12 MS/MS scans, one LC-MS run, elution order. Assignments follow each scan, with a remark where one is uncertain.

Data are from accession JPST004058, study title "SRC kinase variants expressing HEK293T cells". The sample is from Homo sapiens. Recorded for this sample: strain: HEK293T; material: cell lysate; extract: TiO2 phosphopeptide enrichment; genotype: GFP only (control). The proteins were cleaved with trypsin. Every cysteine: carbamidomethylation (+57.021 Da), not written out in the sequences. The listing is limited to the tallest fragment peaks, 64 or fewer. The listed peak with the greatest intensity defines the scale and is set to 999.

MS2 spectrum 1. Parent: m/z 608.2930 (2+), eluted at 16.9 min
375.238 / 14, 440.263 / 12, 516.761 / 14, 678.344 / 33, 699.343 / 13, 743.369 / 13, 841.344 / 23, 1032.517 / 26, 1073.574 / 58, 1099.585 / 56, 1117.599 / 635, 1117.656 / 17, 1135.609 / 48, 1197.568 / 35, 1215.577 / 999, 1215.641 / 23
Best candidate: LRTS[Phospho]TSDLSR
Estimated confidence: 0.45
Alternatives: LRT[Phospho]STSDLSR - 0.15
Annotated peaks, taking the likeliest candidate: 375.238 -> y3, 440.263 -> b4-H3PO4, 678.344 -> y6, 743.369 -> b7-H3PO4, 841.344 -> b7, 1215.577 -> p

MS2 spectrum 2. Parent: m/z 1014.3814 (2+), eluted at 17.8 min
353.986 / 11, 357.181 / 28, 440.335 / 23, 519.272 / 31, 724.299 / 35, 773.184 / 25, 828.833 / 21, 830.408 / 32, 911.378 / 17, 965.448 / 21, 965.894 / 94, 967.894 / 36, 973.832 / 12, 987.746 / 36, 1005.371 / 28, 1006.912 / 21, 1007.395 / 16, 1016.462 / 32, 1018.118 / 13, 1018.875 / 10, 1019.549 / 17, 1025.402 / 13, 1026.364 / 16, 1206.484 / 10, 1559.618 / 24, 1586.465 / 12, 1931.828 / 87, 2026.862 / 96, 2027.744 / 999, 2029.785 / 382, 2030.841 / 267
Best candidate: SRVVS[Phospho]DADDSDS[Phospho]DAVSDK
Estimated confidence: 0.15
Alternatives: SRVVS[Phospho]DADDS[Phospho]DSDAVSDK - 0.15; S[Phospho]RVVSDADDSDS[Phospho]DAVSDK - 0.10; S[Phospho]RVVSDADDS[Phospho]DSDAVSDK - 0.10
Annotated peaks, taking the likeliest candidate: 519.272 -> y5, 724.299 -> b6, 1005.371 -> p-H2O²⁺, 1007.395 -> b9-H2O, 1025.402 -> b9, 1206.484 -> y12-H3PO4, 1586.465 -> y14, 2027.744 -> p

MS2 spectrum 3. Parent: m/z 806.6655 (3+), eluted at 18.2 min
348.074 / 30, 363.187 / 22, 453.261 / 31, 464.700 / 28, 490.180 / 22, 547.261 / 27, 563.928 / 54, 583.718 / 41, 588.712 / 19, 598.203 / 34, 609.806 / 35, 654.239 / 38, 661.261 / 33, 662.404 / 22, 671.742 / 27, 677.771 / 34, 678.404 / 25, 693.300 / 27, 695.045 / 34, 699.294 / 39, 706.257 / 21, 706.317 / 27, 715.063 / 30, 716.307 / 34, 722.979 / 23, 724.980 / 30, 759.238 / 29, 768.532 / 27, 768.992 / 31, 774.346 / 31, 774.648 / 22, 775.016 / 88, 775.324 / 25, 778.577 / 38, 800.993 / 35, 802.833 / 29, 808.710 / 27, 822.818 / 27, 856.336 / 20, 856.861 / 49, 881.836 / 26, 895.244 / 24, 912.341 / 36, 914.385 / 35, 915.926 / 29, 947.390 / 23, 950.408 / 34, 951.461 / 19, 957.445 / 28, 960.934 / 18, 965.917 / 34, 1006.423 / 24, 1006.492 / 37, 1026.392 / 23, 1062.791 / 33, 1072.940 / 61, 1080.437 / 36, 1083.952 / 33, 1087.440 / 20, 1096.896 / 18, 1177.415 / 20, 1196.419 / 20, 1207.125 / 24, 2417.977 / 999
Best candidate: GSETDTDSEIHESAS[Phospho]DKDSLSK
Estimated confidence: 0.15
Alternatives: GSETDTDSEIHESASDKDS[Phospho]LSK - 0.15; GSETDTDSEIHES[Phospho]ASDKDSLSK - 0.15; GSETDTDSEIHESASDKDSLS[Phospho]K - 0.10
Annotated peaks, taking the likeliest candidate: 490.180 -> b5, 706.257 -> b7, 800.993 -> p-NH3³⁺, 856.861 -> y15²⁺, 914.385 -> y16²⁺, 915.926 -> y17-H3PO4²⁺, 1072.940 -> y19²⁺, 1087.440 -> b21-H3PO4²⁺, 2417.977 -> p

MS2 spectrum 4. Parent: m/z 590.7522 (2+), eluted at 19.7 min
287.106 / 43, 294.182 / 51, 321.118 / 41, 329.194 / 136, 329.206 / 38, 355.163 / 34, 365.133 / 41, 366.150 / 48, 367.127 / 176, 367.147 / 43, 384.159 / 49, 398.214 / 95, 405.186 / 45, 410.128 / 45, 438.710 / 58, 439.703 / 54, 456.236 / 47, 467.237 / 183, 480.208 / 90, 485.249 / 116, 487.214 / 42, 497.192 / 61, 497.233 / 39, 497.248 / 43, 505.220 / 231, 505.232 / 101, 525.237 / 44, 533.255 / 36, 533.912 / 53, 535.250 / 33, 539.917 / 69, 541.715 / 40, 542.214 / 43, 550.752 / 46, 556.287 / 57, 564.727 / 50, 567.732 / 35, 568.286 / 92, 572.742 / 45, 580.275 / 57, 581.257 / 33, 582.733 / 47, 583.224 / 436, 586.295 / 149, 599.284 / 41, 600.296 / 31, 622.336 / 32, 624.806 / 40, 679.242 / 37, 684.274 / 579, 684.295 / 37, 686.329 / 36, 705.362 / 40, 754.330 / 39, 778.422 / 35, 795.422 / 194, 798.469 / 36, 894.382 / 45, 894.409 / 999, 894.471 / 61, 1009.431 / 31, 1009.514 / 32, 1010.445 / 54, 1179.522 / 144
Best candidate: GNDPLTSS[Phospho]PGR
Estimated confidence: 0.98
Source protein: DNA replication licensing factor MCM2 (MCM2, P49736); Species: Homo sapiens
Annotated peaks: 329.194 -> y3, 367.127 -> b4-NH3, 398.214 -> y4-H3PO4, 438.710 -> y8-H2O²⁺, 456.236 -> y9-H3PO4²⁺, 480.208 -> b5-NH3, 485.249 -> y5-H3PO4, 497.233 -> b5, 505.220 -> y9²⁺, 580.275 -> b6-H2O, 581.257 -> b6-NH3, 583.224 -> y5, 586.295 -> y6-H3PO4, 684.274 -> y6, 754.330 -> b8-H3PO4, 894.409 -> y8, 1009.431 -> y9

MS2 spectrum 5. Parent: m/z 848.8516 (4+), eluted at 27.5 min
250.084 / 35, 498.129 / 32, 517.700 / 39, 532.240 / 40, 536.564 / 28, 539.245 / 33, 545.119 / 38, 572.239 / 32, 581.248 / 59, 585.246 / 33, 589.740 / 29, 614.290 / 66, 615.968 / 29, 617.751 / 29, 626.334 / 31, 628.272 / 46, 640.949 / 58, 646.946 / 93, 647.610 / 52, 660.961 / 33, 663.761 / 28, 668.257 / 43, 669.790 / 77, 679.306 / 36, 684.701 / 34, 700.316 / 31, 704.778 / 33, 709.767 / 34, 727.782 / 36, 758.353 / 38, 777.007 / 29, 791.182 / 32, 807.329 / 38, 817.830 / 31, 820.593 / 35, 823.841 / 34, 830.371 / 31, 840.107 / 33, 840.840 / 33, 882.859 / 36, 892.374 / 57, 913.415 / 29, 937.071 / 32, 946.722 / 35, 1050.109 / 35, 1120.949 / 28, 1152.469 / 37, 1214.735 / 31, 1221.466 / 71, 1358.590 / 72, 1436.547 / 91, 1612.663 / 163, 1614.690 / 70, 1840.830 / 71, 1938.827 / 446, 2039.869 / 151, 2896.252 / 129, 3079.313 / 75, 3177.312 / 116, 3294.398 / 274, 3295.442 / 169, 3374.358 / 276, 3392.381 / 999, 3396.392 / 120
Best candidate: TNS[Phospho]DSALHQSTMTPTQPESFSSGS[Phospho]QDVHQK
Estimated confidence: 0.20
Alternatives: TNS[Phospho]DSALHQSTMTPTQPESFS[Phospho]SGSQDVHQK - 0.10; TNS[Phospho]DSALHQSTMTPTQPESFSS[Phospho]GSQDVHQK - 0.10; T[Phospho]NSDSALHQSTMTPTQPESFSSGS[Phospho]QDVHQK - 0.10
Annotated peaks, taking the likeliest candidate: 498.129 -> b4, 517.700 -> b9²⁺, 626.334 -> y5, 628.272 -> b12-H3PO4²⁺, 646.946 -> y17³⁺, 668.257 -> b12-H2O²⁺, 727.782 -> b13²⁺, 817.830 -> b15-H2O²⁺, 1120.949 -> b20²⁺, 1152.469 -> y10, 1436.547 -> b13-H2O, 1612.663 -> y14, 1840.830 -> y17-H3PO4, 1938.827 -> y17, 2039.869 -> y18, 3079.313 -> y28-H3PO4, 3177.312 -> y28, 3392.381 -> p

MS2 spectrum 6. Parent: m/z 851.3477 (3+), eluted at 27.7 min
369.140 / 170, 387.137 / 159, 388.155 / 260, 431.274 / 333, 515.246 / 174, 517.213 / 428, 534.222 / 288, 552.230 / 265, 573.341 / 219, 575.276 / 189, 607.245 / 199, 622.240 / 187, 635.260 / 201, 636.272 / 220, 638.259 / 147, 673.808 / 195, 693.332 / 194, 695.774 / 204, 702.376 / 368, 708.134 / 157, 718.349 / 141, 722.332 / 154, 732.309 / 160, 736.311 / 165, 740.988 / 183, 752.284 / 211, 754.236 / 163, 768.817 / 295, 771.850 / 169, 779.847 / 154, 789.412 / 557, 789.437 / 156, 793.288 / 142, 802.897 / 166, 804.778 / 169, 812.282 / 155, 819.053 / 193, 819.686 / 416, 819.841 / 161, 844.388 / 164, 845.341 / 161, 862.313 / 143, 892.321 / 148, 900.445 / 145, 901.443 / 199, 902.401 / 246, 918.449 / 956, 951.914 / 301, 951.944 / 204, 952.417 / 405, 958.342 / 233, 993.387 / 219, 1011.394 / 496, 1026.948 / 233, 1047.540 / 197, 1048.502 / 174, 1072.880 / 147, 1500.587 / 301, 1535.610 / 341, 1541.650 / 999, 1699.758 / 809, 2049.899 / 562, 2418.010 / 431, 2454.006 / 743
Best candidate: ESSTFTDENPS[Phospho]ETEESEAAGGIGK
Estimated confidence: 0.50
Alternatives: ESSTFTDENPSET[Phospho]EESEAAGGIGK - 0.40
Source protein: Isoform 3 of Ligand-dependent corepressor (LCOR, Q96JN0-3); Species: Homo sapiens
Annotated peaks, taking the likeliest candidate: 515.246 -> y11-H2O²⁺, 534.222 -> b5-H2O, 552.230 -> b5, 573.341 -> y7, 635.260 -> b6-H2O, 673.808 -> y14-H3PO4²⁺, 702.376 -> y8, 722.332 -> y15-H3PO4²⁺, 789.412 -> y9, 819.841 -> y16-NH3²⁺, 845.341 -> p-H2O³⁺, 900.445 -> y10-H2O, 901.443 -> y10-NH3, 918.449 -> y10, 951.914 -> y19-H3PO4²⁺, 952.417 -> y19-H3PO4²⁺ iso1, 993.387 -> b9-H2O, 1011.394 -> b9, 1541.650 -> y15, 2049.899 -> y20-H3PO4

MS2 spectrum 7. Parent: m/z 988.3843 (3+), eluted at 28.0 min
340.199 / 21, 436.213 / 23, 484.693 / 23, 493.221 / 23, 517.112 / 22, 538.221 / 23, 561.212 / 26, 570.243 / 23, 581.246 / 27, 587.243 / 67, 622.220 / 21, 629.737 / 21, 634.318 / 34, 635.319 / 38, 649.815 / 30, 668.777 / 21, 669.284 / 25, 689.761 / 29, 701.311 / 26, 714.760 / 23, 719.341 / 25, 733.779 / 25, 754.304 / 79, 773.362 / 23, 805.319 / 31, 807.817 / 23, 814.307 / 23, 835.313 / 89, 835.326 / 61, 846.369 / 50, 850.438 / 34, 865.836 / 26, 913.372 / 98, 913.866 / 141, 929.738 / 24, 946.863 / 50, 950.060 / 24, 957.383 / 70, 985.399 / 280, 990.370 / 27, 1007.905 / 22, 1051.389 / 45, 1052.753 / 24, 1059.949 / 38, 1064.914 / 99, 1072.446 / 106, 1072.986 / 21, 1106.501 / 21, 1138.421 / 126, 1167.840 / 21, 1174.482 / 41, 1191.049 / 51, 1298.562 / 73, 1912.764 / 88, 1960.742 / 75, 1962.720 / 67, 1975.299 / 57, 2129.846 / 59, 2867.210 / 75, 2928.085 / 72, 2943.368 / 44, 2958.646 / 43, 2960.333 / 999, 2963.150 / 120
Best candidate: SGSMEEDVDTSPGGDYYTSPSS[Phospho]PTSSSR
Estimated confidence: 0.80
Alternatives: SGSMEEDVDTSPGGDYYTSPS[Phospho]SPTSSSR - 0.10
Source protein: Nuclear factor 1 C-type (NFIC, P08651); Species: Homo sapiens
Annotated peaks, taking the likeliest candidate: 436.213 -> y4, 484.693 -> y9-NH3²⁺, 587.243 -> y11²⁺, 634.318 -> y6, 668.777 -> y12²⁺, 669.284 -> y12²⁺ iso1, 701.311 -> y13-H3PO4²⁺, 807.817 -> y14²⁺, 835.313 -> b8, 913.372 -> y17²⁺, 913.866 -> y17²⁺ iso1, 985.399 -> y9, 1051.389 -> b10, 1064.914 -> y20²⁺, 1072.446 -> y10, 1138.421 -> b11, 1912.764 -> y18, 1960.742 -> b19-H2O, 2963.150 -> p

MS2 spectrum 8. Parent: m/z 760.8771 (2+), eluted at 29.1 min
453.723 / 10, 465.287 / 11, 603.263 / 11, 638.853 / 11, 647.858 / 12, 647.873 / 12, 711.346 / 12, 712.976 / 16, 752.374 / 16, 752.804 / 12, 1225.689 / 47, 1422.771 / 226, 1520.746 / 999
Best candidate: AGS[Phospho]PSRDVGPSLGLK
Estimated confidence: 0.60
Annotated peaks: 453.723 -> b10-H3PO4²⁺, 647.858 -> y13-H3PO4²⁺, 752.374 -> p-NH3²⁺, 1225.689 -> y12, 1520.746 -> p

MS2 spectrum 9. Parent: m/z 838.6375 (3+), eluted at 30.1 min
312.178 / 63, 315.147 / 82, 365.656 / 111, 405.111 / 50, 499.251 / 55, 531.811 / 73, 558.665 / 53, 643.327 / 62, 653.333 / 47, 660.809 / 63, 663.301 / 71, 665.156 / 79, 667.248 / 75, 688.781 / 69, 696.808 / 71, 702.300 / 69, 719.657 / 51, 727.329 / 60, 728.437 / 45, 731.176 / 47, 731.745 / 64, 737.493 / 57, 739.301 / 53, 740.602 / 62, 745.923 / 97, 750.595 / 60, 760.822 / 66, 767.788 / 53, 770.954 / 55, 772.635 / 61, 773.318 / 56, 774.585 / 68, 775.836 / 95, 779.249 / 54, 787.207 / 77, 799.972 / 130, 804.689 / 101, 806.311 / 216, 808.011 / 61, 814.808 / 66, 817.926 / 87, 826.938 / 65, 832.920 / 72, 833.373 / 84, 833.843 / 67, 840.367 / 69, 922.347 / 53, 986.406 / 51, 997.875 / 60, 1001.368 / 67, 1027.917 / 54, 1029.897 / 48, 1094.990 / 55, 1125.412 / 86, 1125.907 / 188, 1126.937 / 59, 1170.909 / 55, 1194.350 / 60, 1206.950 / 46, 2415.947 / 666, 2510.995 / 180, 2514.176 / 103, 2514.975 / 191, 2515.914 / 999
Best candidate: TYSECEDGTY[Phospho]S[Phospho]PEISWHHR
Estimated confidence: 0.15
Alternatives: TYSECEDGTYS[Phospho]PEIS[Phospho]WHHR - 0.10; TYSECEDGTY[Phospho]SPEIS[Phospho]WHHR - 0.10
Annotated peaks, taking the likeliest candidate: 312.178 -> y2, 806.311 -> y12-H2O²⁺, 1125.412 -> y17²⁺, 1125.907 -> y17²⁺ iso1, 1206.950 -> y18²⁺

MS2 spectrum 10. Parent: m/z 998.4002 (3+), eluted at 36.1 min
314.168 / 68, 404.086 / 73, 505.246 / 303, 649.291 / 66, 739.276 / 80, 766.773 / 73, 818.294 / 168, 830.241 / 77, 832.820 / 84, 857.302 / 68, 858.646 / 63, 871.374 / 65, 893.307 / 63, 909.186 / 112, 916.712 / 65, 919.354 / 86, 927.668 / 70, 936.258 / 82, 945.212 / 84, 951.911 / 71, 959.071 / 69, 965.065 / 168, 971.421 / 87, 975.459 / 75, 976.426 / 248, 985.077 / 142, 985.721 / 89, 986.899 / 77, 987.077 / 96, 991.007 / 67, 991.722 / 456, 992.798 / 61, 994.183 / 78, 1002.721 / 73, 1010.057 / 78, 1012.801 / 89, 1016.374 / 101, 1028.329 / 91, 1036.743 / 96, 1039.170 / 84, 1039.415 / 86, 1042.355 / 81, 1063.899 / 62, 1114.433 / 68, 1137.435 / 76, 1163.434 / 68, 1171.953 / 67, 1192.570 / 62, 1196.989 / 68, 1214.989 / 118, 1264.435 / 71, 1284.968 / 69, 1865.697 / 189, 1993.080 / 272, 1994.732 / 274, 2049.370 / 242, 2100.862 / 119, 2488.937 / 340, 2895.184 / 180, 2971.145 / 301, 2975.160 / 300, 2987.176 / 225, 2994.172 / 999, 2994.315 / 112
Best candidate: KCEESDSESPATFST[Phospho]EEPSFYPCTK
Estimated confidence: 0.10
Alternatives: KCEESDSES[Phospho]PATFSTEEPSFYPCTK - 0.10; KCEESDSESPATFS[Phospho]TEEPSFYPCTK - 0.10; KCEESDSESPATFSTEEPS[Phospho]FYPCTK - 0.10
Annotated peaks, taking the likeliest candidate: 505.246 -> y4, 818.294 -> b7-H2O, 971.421 -> y16²⁺, 1114.433 -> b20-H3PO4²⁺, 1163.434 -> b20²⁺, 1171.953 -> y20-NH3²⁺, 1214.989 -> y21-H2O²⁺, 1284.968 -> b22-NH3²⁺, 1865.697 -> b16, 1994.732 -> b17, 2488.937 -> b21

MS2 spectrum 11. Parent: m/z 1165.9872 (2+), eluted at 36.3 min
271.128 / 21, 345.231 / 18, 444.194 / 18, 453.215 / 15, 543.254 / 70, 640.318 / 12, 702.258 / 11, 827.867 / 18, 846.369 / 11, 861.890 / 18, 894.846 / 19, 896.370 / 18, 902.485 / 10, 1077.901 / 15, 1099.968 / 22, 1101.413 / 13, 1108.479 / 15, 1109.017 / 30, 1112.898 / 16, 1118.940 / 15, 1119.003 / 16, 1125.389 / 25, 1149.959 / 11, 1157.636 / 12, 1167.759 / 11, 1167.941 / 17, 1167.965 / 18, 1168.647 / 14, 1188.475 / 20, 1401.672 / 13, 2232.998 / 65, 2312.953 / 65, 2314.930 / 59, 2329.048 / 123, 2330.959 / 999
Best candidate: QWEVPDTASECDSLNSS[Phospho]IGR
Estimated confidence: 0.35
Alternatives: QWEVPDTASECDSLNS[Phospho]SIGR - 0.25; QWEVPDTASECDS[Phospho]LNSSIGR - 0.25
Source protein: Stromal interaction molecule 2 (STIM2, Q9P246); Species: Homo sapiens
Annotated peaks, taking the likeliest candidate: 345.231 -> y3, 444.194 -> b3, 543.254 -> b4, 640.318 -> b5, 894.846 -> y16²⁺, 896.370 -> y8-NH3, 1188.475 -> y10

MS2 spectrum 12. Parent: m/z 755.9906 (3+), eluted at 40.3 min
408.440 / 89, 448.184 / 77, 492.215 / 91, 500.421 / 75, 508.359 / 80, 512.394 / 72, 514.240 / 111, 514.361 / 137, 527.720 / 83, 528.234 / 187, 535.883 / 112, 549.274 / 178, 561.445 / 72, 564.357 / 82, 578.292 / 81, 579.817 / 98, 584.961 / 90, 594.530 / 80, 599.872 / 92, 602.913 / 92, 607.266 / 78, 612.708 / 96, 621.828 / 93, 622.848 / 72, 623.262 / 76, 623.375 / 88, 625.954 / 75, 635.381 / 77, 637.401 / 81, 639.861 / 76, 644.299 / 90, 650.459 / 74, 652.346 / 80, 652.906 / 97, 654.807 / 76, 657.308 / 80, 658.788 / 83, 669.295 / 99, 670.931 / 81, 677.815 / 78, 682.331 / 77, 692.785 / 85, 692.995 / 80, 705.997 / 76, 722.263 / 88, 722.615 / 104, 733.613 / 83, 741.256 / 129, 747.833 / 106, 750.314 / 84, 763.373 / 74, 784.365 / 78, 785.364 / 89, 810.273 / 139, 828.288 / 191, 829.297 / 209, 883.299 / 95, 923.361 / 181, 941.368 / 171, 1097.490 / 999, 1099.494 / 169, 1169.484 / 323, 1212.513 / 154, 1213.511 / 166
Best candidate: RGS[Phospho]GDTSSLIDPDTS[Phospho]LSELR
Estimated confidence: 0.30
Alternatives: RGSGDT[Phospho]SSLIDPDTS[Phospho]LSELR - 0.15; RGS[Phospho]GDTSSLIDPDTSLS[Phospho]ELR - 0.15; RGSGDT[Phospho]SSLIDPDTSLS[Phospho]ELR - 0.10
Annotated peaks, taking the likeliest candidate: 741.256 -> b7, 750.314 -> p-NH3³⁺, 784.365 -> y6, 810.273 -> b8-H2O, 828.288 -> b8, 923.361 -> b9-H2O, 941.368 -> b9, 1097.490 -> y9, 1169.484 -> b11, 1212.513 -> y10, 1213.511 -> y10 iso1